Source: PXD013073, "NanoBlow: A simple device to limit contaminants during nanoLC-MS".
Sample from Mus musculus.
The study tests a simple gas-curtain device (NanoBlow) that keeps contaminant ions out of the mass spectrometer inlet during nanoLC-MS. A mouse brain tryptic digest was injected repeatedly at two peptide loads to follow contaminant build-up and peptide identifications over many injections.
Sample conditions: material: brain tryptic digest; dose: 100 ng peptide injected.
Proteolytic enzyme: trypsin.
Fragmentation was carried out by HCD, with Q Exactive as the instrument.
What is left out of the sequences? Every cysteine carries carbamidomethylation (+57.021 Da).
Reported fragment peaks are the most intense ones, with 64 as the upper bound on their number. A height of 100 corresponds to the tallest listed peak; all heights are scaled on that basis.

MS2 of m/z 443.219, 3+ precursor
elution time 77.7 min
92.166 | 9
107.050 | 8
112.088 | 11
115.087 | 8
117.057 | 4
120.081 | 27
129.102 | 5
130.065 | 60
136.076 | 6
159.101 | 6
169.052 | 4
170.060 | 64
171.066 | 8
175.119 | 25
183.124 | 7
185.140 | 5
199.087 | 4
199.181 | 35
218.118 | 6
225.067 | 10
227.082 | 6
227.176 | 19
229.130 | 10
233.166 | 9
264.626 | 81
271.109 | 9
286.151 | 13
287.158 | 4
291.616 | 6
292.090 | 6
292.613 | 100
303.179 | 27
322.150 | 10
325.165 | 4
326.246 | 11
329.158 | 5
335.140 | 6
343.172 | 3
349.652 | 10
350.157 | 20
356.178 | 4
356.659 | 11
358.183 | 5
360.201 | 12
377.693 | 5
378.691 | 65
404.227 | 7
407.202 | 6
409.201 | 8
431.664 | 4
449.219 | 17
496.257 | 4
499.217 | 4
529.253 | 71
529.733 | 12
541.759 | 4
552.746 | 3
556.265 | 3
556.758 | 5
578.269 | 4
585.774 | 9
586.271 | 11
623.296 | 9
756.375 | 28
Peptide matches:
1) RGGREAEDGPAGR: 0.80
Observed mass: 1326.635 Da
Peaks accounted for:
112.088  imm(R-NH3)
175.119  y1
229.130  y5^2
286.151  y3-NH3
303.179  y3
325.165  int. GRE-H2O
343.172  int. GRE
378.691  b7^2
529.253  y10^2
586.271  y12^2
756.375  b7